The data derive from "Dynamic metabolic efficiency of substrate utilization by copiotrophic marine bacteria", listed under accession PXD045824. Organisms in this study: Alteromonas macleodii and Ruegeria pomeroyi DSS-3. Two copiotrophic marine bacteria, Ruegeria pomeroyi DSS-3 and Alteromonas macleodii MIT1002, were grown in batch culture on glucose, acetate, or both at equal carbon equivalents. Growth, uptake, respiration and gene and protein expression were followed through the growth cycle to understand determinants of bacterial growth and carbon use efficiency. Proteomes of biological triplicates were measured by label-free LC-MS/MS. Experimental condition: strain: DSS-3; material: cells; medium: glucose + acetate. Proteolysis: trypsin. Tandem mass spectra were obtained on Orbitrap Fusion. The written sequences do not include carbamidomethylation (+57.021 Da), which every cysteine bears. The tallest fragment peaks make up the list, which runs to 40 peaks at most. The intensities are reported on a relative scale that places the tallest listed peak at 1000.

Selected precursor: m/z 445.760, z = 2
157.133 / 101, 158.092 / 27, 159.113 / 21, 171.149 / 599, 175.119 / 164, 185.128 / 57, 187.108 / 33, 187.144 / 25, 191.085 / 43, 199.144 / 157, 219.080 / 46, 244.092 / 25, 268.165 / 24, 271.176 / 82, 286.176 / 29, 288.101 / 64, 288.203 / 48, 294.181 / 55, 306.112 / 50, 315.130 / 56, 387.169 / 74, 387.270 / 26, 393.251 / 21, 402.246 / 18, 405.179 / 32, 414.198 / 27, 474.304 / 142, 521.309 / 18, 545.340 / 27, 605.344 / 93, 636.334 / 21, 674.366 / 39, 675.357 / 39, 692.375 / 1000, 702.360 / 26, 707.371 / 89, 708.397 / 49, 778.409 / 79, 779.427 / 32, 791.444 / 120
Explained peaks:
* 158.092 = y1-NH3
* 159.113 = internal VS-CO
* 171.149 = a2
* 175.119 = y1
* 187.108 = internal VS
* 191.085 = internal SM-CO
* 199.144 = b2
* 219.080 = internal SM
* 268.165 = b3-H2O
* 271.176 = y2-NH3
* 286.176 = b3
* 288.101 = internal SMS-H2O
* 288.203 = y2
* 306.112 = internal SMS
* 387.270 = y3
* 405.179 = internal VSMS
* 474.304 = y4
* 605.344 = y5
* 674.366 = y6-H2O
* 692.375 = y6
* 791.444 = y7
Likeliest peptide: VVSMSVIR 99%
Mods: none
Elemental formula: C38H71N11O11S
Theoretical neutral mass: 889.5055 Da
Protein match: DNA gyrase subunit A (gyrA, Q5LRS4)
Position in protein: 742-749
Taxon: Ruegeria pomeroyi